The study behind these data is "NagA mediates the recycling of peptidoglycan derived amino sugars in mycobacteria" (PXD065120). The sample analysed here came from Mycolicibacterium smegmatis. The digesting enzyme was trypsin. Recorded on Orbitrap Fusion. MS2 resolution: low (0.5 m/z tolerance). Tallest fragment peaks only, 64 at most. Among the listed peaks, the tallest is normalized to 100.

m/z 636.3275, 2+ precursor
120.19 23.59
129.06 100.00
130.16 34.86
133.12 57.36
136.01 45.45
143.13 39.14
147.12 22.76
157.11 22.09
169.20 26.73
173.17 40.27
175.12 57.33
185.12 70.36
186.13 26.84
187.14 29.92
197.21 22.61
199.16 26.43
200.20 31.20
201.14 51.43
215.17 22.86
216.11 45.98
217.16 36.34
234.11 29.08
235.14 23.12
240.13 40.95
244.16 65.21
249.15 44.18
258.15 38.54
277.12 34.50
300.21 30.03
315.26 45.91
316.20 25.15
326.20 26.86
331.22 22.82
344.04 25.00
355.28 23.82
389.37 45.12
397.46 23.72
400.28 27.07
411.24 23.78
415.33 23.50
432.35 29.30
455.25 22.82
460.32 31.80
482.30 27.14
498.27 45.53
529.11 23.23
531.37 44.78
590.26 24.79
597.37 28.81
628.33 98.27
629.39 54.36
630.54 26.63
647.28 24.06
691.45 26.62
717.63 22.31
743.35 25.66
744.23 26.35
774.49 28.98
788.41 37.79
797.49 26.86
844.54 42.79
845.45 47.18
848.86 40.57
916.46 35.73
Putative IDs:
* AGADLTDPAAIEK: 0.99
Modifications: none
Precursor mass error: -0.0 ppm
Matched intensity: 22%
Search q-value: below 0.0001
Protein: Cytidylate kinase (cmk, A0QYQ0)
Location: 49-61
Species: Mycolicibacterium smegmatis
Observed mass: 1270.640 Da
Residues whose order the peaks leave open: A1-G2, I11-E12
Ions assigned: 147.12 -> y1+ +K | 389.37 -> y3+ +IE | 460.32 -> y4+ +A | 531.37 -> y5+ +A | 628.33 -> y6+ +P | 743.35 -> y7+ +D | 844.54 -> y8+ +T | 129.06 -> b2+ +AG | 200.20 -> b3+ +A | 315.26 -> b4+ +D | 400.28 -> a5+